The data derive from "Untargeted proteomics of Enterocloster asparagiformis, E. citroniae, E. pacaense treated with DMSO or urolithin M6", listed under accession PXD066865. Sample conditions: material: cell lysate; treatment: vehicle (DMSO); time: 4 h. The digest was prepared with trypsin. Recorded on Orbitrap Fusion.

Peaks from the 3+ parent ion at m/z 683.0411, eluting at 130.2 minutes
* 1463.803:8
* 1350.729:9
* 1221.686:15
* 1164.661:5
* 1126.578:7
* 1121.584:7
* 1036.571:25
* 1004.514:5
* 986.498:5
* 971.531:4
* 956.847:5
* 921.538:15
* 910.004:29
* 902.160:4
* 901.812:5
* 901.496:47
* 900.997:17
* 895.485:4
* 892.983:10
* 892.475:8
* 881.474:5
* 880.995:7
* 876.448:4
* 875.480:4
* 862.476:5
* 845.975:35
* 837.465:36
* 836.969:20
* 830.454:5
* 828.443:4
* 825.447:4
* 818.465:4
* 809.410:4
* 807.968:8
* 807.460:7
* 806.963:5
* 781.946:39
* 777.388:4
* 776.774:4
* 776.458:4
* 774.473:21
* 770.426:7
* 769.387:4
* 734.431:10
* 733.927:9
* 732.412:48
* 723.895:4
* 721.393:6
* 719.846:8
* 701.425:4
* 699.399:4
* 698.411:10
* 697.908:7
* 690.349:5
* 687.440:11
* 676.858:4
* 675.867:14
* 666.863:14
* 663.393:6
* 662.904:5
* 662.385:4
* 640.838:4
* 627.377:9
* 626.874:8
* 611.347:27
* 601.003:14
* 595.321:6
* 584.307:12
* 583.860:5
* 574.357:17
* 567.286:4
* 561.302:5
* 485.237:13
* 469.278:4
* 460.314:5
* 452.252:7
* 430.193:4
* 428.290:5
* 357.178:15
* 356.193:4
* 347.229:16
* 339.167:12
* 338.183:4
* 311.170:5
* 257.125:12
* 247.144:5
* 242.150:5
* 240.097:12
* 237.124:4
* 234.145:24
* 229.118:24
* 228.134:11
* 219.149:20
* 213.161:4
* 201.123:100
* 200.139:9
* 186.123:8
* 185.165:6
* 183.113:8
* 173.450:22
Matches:
- DLQQVLEGKDFSINIISK (confidence 0.99)
Mods: none | Elemental formula: C91H151N23O30 | Monoisotopic mass: 2046.0997 Da | Backbone bonds with an ion: 15 of 17 | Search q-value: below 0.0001 | Source protein: Glucose-6-phosphate isomerase (pgi, C0CUR2) | Neutral mass: 2046.101 Da
Fragment annotation: 234.145 y2 +SK, 347.229 y3 +I, 460.314 y4 +I, 574.357 y5 +N, 687.440 y6 +I, 774.473 y7 +S, 921.538 y8 +F, 1036.571 y9 +D, 1164.661 y10 +K, 1221.686 y11 +G, 611.347 y11^2, 1350.729 y12 +E, 675.867 y12^2, 1463.803 y13 +L, 732.412 y13^2, 781.946 y14^2 +V, 845.975 y15^2 +Q, 910.004 y16^2 +Q, 229.118 b2 +DL, 357.178 b3 +Q, 485.237 b4 +Q, 584.307 b5 +V, 1126.578 b10, 666.863 y12-H2O^2, 723.895 y13-NH3^2, 836.969 y15-H2O^2, 837.465 y15-NH3^2, 900.997 y16-H2O^2, 901.496 y16-NH3^2, 339.167 b3-H2O, 809.410 b7-NH3, 201.123 a2, 185.165 internal-VL-CO, 186.123 internal-GK, 200.139 internal-QV-CO, 213.161 internal-VL, 228.134 internal-QV, 242.150 internal-LQ, 257.125 internal-QQ, 356.193 internal-QQV, 430.193 internal-EGKD, 469.278 internal-LQQV